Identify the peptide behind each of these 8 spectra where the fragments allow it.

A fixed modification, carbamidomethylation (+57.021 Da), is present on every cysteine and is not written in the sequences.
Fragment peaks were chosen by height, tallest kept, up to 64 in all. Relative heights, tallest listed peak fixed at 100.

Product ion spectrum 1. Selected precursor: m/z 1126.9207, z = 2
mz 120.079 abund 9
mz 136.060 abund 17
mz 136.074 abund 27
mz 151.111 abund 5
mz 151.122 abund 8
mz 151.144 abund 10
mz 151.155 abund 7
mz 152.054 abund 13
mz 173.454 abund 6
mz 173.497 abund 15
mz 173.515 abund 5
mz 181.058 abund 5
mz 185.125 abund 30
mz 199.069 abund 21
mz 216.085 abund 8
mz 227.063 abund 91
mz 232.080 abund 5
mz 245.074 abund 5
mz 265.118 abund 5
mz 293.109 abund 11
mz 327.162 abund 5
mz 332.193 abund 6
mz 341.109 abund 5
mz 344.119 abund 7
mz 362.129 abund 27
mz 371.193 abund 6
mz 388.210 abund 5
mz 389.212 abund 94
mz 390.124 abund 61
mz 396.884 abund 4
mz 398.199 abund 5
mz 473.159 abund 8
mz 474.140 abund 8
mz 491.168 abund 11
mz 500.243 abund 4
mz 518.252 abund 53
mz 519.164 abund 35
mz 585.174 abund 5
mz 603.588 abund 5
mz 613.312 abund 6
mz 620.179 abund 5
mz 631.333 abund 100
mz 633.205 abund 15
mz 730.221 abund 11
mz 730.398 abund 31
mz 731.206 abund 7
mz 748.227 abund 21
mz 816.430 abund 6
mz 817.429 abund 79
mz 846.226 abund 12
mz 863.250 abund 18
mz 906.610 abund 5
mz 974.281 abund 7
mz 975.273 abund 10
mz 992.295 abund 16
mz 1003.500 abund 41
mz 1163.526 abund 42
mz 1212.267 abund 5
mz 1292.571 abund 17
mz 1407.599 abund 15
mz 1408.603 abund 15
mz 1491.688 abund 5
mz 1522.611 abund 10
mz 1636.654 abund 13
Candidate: [+42.0106]-S[+79.9663]DYENDDECWSVLEGFR[+10.0083]
Confidence: high, 99%
Not ruled out: none found
Modifications: acetylation on the N-terminus, phosphorylation on S1 and a heavy SILAC label on R17
Calculated mass: 2251.8281 Da
Explained intensity: 75%
Organism: Homo sapiens
Peak identities: immonium F at 120.079, immonium Y at 136.074, y1 at 185.125, b2-H3PO4 at 227.063, int. DE at 245.074, int. YE-CO at 265.118, int. YE at 293.109, y2 at 332.193, y3 at 389.212, b3-H3PO4 at 390.124, int. ENDD at 474.140, y4-H2O at 500.243, y4 at 518.252, b4-H3PO4 at 519.164, y5-H2O at 613.312, y5 at 631.333, b5-H3PO4 at 633.205, y6 at 730.398, b6-H3PO4 at 748.227, y7 at 817.429, b7-H3PO4 at 863.250, b8-H3PO4 at 992.295, y8 at 1003.500, y9 at 1163.526, y10 at 1292.571, y11 at 1407.599, y11 M+1 at 1408.603, y12 at 1522.611, y13 at 1636.654

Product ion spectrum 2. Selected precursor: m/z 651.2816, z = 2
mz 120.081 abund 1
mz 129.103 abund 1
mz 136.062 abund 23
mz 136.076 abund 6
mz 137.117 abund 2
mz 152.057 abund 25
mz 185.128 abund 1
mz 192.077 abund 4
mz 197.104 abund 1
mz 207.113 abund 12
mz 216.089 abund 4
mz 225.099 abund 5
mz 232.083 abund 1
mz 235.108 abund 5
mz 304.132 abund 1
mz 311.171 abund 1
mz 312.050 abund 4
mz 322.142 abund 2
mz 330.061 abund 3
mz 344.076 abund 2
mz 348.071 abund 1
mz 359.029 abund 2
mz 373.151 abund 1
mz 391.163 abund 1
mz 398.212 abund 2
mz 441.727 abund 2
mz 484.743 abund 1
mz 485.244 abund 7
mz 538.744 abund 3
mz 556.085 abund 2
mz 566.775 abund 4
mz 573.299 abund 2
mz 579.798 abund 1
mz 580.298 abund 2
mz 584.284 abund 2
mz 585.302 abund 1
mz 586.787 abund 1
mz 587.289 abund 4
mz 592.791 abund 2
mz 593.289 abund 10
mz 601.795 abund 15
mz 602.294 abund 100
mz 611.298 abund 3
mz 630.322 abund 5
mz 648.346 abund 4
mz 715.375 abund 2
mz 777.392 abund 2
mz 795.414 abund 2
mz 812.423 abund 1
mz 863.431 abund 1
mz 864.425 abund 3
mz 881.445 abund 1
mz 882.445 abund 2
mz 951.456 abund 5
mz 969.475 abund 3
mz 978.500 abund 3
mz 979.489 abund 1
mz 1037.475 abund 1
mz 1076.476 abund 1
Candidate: AYSSFGGGR[+10.0083]GS[+79.9663]R[+10.0083]
Confidence: high, 98%
Not ruled out: none found
Modifications: a heavy SILAC label on R9, phosphorylation on S11 and a heavy SILAC label on R12
Calculated mass: 1300.5465 Da
Explained intensity: 50%
Organism: Homo sapiens
Peak identities: immonium F at 120.081, immonium Y at 136.076, y1 at 185.128, a2 at 207.113, b2 at 235.108, b3-H2O at 304.132, y3-H3PO4 at 311.171, b3 at 322.142, b4-H2O at 391.163, y8-H3PO4^2 at 398.212, y9-H3PO4^2 at 441.727, y10-H3PO4^2 at 485.244, y11-H3PO4^2 at 566.775, precursor-H3PO4^2 at 602.294, y7-H3PO4 at 648.346, y8-H3PO4 at 795.414, y9-H3PO4 at 882.445, y10-H3PO4 at 969.475

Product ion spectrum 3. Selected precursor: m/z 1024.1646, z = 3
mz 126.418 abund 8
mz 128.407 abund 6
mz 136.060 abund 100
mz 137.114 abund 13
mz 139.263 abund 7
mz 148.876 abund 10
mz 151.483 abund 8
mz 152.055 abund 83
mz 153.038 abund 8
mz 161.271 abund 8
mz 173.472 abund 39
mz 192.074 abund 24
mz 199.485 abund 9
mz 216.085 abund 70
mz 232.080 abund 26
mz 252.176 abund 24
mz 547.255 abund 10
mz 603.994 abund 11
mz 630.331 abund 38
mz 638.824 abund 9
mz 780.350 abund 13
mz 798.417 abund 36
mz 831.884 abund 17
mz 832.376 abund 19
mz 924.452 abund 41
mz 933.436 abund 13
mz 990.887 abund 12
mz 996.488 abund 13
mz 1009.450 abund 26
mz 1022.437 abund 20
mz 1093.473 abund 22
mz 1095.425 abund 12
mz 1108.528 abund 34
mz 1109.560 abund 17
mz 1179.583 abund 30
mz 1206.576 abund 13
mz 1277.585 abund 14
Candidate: none found

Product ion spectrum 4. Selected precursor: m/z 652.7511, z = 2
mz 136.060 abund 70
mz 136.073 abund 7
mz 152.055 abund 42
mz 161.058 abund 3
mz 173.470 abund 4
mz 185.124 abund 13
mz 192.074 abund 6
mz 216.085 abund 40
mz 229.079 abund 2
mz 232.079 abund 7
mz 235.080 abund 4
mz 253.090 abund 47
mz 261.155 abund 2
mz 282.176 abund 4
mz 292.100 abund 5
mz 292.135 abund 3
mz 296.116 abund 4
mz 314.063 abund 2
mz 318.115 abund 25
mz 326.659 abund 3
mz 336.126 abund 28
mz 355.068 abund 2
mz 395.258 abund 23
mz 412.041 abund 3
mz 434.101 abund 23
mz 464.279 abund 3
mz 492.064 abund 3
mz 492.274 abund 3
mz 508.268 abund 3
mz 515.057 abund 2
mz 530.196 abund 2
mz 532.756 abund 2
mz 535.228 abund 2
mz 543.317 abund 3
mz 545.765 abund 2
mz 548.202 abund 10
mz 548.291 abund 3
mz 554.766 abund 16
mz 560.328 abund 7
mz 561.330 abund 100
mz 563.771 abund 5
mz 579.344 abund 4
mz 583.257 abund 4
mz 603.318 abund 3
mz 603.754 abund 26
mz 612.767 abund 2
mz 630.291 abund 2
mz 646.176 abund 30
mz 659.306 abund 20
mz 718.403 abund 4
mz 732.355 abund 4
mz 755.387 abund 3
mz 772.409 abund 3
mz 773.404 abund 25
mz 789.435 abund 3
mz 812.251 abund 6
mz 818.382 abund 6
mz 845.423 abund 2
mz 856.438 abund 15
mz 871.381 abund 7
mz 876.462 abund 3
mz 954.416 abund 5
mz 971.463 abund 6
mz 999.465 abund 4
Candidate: HDT[+79.9663]PDPS[+79.9663]PLR[+10.0083]
Confidence: high, 99%
Not ruled out: none found
Modifications: phosphorylation on T3, phosphorylation on S7 and a heavy SILAC label on R10
Calculated mass: 1303.4875 Da
Explained intensity: 51%
Organism: Homo sapiens
Peak identities: y1 at 185.124, b2-H2O at 235.080, b2 at 253.090, b3-H3PO4 at 336.126, y3 at 395.258, b3 at 434.101, y4-H3PO4 at 464.279, y9-H3PO4^2 at 535.228, b5-H3PO4 at 548.202, y5-H3PO4 at 561.330, precursor-H3PO4^2 at 603.754, b5 at 646.176, y5 at 659.306, y7-H3PO4 at 773.404, b7-H3PO4 at 812.251, y7 at 871.381, y8-H3PO4 at 954.416

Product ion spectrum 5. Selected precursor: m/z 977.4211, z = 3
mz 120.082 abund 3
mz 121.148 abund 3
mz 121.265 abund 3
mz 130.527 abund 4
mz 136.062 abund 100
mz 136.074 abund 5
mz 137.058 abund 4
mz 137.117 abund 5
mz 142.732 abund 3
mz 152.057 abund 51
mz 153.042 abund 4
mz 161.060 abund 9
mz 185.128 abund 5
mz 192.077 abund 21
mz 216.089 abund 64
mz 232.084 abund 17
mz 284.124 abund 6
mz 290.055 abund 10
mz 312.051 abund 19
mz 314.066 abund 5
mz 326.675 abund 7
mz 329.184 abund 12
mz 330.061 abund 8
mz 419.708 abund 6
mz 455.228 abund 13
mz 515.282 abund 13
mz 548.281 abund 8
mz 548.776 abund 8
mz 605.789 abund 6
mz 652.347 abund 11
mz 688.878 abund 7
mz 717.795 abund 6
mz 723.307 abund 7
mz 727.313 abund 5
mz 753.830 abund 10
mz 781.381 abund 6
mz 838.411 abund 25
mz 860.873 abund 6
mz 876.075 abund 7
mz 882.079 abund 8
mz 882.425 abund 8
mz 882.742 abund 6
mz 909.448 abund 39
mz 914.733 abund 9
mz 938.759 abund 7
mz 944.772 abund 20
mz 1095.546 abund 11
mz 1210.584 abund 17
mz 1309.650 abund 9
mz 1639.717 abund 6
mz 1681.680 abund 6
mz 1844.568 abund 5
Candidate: unassigned

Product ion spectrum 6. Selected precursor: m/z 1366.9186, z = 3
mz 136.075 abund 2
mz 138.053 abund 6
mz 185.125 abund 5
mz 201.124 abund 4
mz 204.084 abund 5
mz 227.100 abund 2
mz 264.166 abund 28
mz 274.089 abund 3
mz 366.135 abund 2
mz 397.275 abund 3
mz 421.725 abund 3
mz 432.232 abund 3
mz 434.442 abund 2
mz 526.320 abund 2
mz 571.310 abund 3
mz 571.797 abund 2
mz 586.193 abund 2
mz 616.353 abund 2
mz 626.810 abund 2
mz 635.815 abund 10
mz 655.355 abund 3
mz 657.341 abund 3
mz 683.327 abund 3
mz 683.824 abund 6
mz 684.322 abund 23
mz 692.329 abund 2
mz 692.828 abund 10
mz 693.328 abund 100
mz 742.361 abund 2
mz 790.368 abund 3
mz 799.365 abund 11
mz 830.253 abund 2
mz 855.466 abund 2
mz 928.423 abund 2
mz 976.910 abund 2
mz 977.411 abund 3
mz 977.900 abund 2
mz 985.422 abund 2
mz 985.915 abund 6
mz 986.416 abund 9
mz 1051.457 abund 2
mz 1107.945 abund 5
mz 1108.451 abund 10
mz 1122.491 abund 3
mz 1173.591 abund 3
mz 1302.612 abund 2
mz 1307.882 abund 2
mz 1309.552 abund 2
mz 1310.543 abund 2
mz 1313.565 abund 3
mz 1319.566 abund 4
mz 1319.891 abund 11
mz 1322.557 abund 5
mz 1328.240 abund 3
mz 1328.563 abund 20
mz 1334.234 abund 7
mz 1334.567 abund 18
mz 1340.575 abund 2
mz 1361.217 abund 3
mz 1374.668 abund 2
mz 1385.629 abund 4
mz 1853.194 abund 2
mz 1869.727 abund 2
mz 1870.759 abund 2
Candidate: R[+10.0083]PWR[+10.0083]PEEAVEDPDEEDEDNTS[+79.9663]EAENGFSLEEVLR[+10.0083]
Confidence: medium, 80%
Not ruled out: R[+10.0083]PWR[+10.0083]PEEAVEDPDEEDEDNT[+79.9663]SEAENGFSLEEVLR[+10.0083] - very low, 15%
The fragments leave the site open.
Organism: Homo sapiens
Peak identities, taking the likeliest candidate: y1 at 185.125, int. SL at 201.124, int. PE at 227.100, b2 at 264.166, y3 at 397.275, b6^2 at 421.725, b3-H2O at 432.232, y4 at 526.320, b9^2 at 571.310, int. PDEED at 586.193, b4 at 616.353, b10-H2O^2 at 626.810, b10^2 at 635.815, y5 at 655.355, b11-H2O^2 at 684.322, b11^2 at 693.328, b13-H2O^2 at 790.368, b13^2 at 799.365, y7 at 855.466, b15^2 at 928.423, b16-H2O^2 at 976.910, b16-NH3^2 at 977.411, b16-NH3^2 M+1 at 977.900, b16^2 at 985.915, b16^2 M+1 at 986.416, b18^2 at 1107.945, b18^2 M+1 at 1108.451, y10 at 1173.591, y11 at 1302.612, precursor-H3PO4^3 at 1334.234, precursor-H3PO4^3 M+1 at 1334.567, precursor-NH3^3 at 1361.217, b11 at 1385.629

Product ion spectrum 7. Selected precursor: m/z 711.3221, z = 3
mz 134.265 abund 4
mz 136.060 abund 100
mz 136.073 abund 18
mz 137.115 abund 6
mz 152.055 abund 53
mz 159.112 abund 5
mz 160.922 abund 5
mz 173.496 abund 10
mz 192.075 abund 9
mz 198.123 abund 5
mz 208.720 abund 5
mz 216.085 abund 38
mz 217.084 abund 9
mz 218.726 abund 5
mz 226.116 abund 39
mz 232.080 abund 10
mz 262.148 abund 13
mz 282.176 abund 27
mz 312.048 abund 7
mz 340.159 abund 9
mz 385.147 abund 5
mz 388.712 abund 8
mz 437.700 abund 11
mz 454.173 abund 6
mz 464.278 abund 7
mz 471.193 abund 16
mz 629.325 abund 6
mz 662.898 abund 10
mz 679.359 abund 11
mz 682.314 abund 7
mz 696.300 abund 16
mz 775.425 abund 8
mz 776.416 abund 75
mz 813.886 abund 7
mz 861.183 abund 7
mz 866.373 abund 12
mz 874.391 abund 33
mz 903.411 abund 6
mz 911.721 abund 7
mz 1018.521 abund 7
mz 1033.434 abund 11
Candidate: unknown

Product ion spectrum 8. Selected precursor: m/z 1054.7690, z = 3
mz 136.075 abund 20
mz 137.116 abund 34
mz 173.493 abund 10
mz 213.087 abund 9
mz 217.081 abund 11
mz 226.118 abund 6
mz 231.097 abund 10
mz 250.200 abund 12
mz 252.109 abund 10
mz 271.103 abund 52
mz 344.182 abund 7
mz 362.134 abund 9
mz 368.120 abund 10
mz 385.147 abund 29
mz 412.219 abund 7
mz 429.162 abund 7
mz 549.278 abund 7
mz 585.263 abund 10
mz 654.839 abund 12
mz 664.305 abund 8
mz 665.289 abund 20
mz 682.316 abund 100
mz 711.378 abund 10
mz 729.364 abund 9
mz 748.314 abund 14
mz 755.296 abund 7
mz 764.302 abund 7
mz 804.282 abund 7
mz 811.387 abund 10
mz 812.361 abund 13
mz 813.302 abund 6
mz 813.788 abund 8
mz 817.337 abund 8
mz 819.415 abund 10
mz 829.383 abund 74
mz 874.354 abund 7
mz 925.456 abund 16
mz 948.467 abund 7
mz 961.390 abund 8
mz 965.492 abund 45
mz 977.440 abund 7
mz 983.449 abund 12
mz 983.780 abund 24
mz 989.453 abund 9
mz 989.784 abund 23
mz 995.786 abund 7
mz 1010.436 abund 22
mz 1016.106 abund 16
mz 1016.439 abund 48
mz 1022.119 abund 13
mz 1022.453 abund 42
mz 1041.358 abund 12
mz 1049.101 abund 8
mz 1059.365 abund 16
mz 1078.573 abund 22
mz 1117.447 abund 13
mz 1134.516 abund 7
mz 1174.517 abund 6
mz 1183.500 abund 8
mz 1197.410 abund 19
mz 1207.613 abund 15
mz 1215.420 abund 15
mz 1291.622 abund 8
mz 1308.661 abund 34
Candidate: DTYSDR[+10.0083]S[+79.9663]GSSS[+79.9663]PDSEITELK[+8.0142]FPSINHD
Confidence: low, 55%
Not ruled out: DTYSDR[+10.0083]S[+79.9663]GSS[+79.9663]SPDSEITELK[+8.0142]FPSINHD - very low, 15%; DTYSDR[+10.0083]SGS[+79.9663]SS[+79.9663]PDSEITELK[+8.0142]FPSINHD - very low, 10%; DTYS[+79.9663]DR[+10.0083]SGSSS[+79.9663]PDSEITELK[+8.0142]FPSINHD - very low, 5%
The fragments leave the site open.
Organism: Homo sapiens
Peak identities, taking the likeliest candidate: immonium Y at 136.075, int. PD at 213.087, b2 at 217.081, int. TE at 231.097, int. LK[+8.0142] at 250.200, int. NH at 252.109, y2 at 271.103, int. EIT at 344.182, b3-H2O at 362.134, y3-NH3 at 368.120, y3 at 385.147, int. PSIN at 412.219, int. PDSE at 429.162, int. PSINH at 549.278, y5 at 585.263, y11^2 at 654.839, y6-H2O at 664.305, y6-NH3 at 665.289, y6 at 682.316, y12^2 at 711.378, b6 at 748.314, y7-NH3 at 812.361, b7-H3PO4 at 817.337, y14^2 at 819.415, y7 at 829.383, b8-H3PO4 at 874.354, y16^2 at 925.456, y8-NH3 at 948.467, b9-H3PO4 at 961.390, y8 at 965.492, y26^3 at 1016.439, b9-H2O at 1041.358, precursor-NH3^3 at 1049.101, b9 at 1059.365, y9 at 1078.573, y10 at 1207.613, b11-H3PO4 at 1215.420, y11 at 1308.661

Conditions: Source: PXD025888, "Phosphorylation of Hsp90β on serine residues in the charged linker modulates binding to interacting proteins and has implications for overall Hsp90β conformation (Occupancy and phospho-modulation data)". Source organism: Homo sapiens. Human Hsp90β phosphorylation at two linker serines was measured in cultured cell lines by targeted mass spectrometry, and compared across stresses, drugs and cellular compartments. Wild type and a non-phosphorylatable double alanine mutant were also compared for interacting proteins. The spectra were recorded on Orbitrap Fusion.